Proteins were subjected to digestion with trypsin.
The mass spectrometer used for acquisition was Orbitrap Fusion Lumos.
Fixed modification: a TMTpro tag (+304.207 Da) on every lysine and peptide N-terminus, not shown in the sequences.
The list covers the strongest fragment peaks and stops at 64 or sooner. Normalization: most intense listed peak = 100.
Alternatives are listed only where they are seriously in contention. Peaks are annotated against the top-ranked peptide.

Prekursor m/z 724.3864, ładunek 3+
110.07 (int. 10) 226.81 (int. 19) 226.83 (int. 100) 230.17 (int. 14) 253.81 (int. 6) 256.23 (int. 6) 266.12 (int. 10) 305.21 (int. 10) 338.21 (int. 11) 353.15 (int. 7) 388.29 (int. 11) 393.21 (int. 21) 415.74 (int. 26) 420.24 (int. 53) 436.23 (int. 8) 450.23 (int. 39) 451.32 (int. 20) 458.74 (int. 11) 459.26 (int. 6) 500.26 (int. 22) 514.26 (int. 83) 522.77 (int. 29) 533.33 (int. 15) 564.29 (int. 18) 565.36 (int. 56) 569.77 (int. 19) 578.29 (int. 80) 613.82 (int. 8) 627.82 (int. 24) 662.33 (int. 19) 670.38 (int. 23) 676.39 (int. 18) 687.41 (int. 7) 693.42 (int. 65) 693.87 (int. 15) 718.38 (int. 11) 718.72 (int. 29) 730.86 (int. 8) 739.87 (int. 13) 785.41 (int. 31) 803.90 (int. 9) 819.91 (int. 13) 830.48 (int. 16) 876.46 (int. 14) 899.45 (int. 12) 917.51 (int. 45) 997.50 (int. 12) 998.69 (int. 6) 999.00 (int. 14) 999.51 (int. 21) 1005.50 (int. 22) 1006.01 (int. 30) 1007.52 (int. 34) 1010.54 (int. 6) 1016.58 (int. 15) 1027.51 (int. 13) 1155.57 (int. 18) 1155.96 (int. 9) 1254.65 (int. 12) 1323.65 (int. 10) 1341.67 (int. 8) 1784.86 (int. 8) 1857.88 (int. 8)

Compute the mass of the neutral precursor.
First m/z − 1.00728, then × 3: 2170.137 Da.

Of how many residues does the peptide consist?
It has 13 residues.

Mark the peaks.
immonium H (110.07); int(HQ) (266.12); tag ion (305.21); int(SHQ) (353.15); b4++ (393.21); y4++ (415.74); b1 (420.24); b5++ (450.23); y1 (451.32); y5++ (459.26); b6++ (514.26); b2 (533.33); y2 (565.36); b7-NH3++ (569.77); b7++ (578.29); b8++ (627.82); b9-H2O++ (662.33); b3 (670.38); y3-NH3 (676.39); y3 (693.42); y9++ (693.87); precursor-H2O+++ (718.38); precursor-NH3+++ (718.72); b10-H2O++ (730.86); b10++ (739.87); b4 (785.41); b11++ (803.90); y11++ (819.91); y4 (830.48); y12++ (876.46); b5 (899.45); y5 (917.51); y6 (1016.58); b6 (1027.51); b7 (1155.57); b8 (1254.65); b9-H2O (1323.65); b9 (1341.67)

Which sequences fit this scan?
DIHDNQQVSHQNK
Match probability: 0.99

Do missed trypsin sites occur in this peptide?
No site was missed.

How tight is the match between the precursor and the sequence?
By calculation the m/z is 724.3865, which means an error of -0.1 ppm.

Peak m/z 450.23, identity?
At m/z 450.23 the ion is b5++, which denotes the first 5 residues (DIHDN), charge 2+.